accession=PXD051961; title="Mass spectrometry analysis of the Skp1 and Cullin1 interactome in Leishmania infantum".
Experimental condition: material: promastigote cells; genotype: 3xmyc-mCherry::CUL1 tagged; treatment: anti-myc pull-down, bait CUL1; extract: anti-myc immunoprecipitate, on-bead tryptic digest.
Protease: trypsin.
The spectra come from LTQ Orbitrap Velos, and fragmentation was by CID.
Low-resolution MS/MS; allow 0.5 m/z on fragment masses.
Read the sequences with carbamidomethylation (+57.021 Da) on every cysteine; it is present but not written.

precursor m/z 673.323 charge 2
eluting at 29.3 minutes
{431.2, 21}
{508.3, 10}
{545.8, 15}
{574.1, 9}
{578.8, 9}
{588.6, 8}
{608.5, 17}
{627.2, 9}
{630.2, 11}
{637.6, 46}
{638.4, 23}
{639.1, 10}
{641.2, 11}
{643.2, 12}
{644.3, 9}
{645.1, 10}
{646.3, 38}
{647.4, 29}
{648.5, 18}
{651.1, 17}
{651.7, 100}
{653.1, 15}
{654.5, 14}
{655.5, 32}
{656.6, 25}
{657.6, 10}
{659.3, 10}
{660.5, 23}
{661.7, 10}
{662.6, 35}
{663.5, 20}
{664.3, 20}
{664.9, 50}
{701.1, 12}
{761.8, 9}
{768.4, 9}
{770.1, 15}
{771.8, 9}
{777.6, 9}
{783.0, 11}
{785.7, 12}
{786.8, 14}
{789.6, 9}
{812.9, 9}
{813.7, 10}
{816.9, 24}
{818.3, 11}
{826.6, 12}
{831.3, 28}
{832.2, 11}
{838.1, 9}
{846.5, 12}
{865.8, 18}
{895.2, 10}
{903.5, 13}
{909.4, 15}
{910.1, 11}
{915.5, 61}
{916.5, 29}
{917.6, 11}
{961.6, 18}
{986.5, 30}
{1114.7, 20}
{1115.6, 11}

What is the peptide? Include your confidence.
1. ACQAPYFSVFR | 99%

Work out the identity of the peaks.
431.2,b4
508.3,y4
655.5,y5
664.3,parent-H2O++
915.5,y7
916.5,y7 13C
986.5,y8
1114.7,y9
1115.6,y9 13C

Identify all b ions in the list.
b4.

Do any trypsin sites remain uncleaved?
No missed cleavages.